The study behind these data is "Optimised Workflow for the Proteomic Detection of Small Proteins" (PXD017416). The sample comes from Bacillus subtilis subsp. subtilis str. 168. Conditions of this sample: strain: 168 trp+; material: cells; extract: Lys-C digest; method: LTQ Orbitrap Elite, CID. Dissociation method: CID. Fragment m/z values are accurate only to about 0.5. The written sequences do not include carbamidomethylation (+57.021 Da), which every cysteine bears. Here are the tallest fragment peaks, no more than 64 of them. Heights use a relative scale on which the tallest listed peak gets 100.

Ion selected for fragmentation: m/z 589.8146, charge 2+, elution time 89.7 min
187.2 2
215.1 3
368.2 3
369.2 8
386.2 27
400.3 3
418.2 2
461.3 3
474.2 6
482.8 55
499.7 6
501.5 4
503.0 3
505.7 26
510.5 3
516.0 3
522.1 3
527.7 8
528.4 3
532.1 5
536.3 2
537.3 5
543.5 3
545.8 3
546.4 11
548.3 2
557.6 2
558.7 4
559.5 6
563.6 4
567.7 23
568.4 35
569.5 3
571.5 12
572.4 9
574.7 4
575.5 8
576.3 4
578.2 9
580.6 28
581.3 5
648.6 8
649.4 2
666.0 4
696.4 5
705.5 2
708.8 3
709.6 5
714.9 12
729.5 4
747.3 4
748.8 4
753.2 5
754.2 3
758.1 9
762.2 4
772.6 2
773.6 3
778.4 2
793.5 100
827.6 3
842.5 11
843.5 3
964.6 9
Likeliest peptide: DVK(carb)PFMSIAK - about even, 60%; (carb)-DVKPFMSIAK - less likely, 30%
Source protein: Benzaldehyde dehydrogenase YfmT (yfmT, O06478); Protein positions: 370-379; Taxon: Bacillus subtilis; Precursor neutral mass: 1177.615 Da
Fragment assignments (best match):
187.2 2 a2
215.1 3 b2
368.2 3 b3-H2O
369.2 8 b3-NH3
386.2 27 b3
400.3 3 y4-H2O
418.2 2 y4
461.3 3 unknown
474.2 6 unknown
482.8 55 y8^2
499.7 6 unknown
501.5 4 unknown
503.0 3 unknown
505.7 26 unknown
510.5 3 unknown
516.0 3 unknown
522.1 3 unknown
527.7 8 unknown
528.4 3 unknown
532.1 5 unknown
536.3 2 unknown
537.3 5 unknown
543.5 3 unknown
545.8 3 unknown
546.4 11 unknown
548.3 2 unknown
557.6 2 unknown
558.7 4 unknown
559.5 6 unknown
563.6 4 unknown
567.7 23 unknown
568.4 35 unknown
569.5 3 unknown
571.5 12 unknown
572.4 9 unknown
574.7 4 unknown
575.5 8 unknown
576.3 4 unknown
578.2 9 unknown
580.6 28 precursor-H2O^2
581.3 5 unknown
648.6 8 unknown
649.4 2 unknown
666.0 4 unknown
696.4 5 y6
705.5 2 unknown
708.8 3 unknown
709.6 5 unknown
714.9 12 unknown
729.5 4 unknown
747.3 4 unknown
748.8 4 unknown
753.2 5 unknown
754.2 3 unknown
758.1 9 unknown
762.2 4 unknown
772.6 2 unknown
773.6 3 unknown
778.4 2 unknown
793.5 100 y7
827.6 3 unknown
842.5 11 unknown
843.5 3 unknown
964.6 9 y8